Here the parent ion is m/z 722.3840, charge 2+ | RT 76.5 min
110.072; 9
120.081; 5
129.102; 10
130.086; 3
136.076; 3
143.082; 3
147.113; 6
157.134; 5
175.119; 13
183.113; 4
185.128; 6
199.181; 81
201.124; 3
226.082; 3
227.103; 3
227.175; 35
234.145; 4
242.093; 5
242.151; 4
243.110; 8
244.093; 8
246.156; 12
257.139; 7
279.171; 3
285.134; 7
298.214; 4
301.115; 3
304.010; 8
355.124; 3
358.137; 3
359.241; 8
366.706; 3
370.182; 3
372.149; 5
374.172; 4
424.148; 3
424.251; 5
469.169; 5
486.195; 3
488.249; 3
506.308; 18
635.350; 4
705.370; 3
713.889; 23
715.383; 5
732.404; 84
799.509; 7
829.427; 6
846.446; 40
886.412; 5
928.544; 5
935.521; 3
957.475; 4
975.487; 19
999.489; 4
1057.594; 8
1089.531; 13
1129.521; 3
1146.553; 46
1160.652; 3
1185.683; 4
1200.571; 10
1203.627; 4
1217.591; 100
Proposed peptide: LIAGNENPEFIAR
Conf.: 0.99
Runners-up: none in contention
Mass error: +1.2 ppm
Intensity explained: 77%
Backbone bonds with an ion: 11 of 12
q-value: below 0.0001
Assigned peaks: y11 at 1217.591, y6 at 732.404, a2 at 199.181, y10 at 1146.553, y7 at 846.446, b2 at 227.175, y8 at 975.487, y4 at 506.308, y9 at 1089.531, y1 at 175.119, y2 at 246.156, y11-NH3 at 1200.571, int AGN at 243.110, y3 at 359.241, int NE at 244.093, int IA at 185.128, y7-NH3 at 829.427, imm(F) at 120.081, int IA-CO at 157.134, int AGNE at 372.149, y6-NH3 at 715.383, int PEF at 374.172, y8-H2O at 957.475, b3 at 298.214, y5 at 635.350, int IAG at 242.151, int NE-H2O at 226.082, y8^2+ at 488.249, y6^2+ at 366.706, y10-NH3 at 1129.521, int PE at 227.103, int GNE at 301.115, int NEN at 358.137

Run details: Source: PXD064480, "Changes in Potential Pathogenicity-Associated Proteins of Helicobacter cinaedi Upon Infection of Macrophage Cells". organism=Helicobacter cinaedi CCUG 18818 = ATCC BAA-847. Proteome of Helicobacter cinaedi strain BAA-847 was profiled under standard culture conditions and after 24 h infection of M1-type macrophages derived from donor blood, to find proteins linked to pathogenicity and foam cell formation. The sample: strain: ATCC BAA-847. The proteins had been digested by trypsin. Recorded on Q Exactive HF.